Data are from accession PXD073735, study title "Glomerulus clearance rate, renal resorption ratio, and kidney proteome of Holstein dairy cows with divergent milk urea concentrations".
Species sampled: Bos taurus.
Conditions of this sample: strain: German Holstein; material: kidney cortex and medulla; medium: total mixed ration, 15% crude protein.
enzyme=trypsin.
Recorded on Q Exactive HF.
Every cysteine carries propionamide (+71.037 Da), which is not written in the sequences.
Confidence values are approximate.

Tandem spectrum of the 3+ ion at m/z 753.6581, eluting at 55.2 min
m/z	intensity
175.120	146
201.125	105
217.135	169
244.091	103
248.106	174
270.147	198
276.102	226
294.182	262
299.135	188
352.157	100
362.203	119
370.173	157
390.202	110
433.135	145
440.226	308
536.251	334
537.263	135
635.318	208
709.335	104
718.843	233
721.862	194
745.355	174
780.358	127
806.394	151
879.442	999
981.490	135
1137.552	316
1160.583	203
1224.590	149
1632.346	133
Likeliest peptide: TCVDIDECEETPFVCSQK, 0.90
Intensity explained: 39%
Cleavages seen: 5 of 17
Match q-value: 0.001
Source protein: Low-density lipoprotein receptor-related protein 2 (LRP2, F1N6H1)
Species: Bos taurus
Observed mass: 2257.952 Da
Stretches of unproven order: T1-C2, V3-T11, P12-F13, S16-K18
Peak identities:
mz,ion
879.442,y7
536.251,y4
440.226,y7++
276.102,b2
635.318,y5
248.106,a2
362.203,y3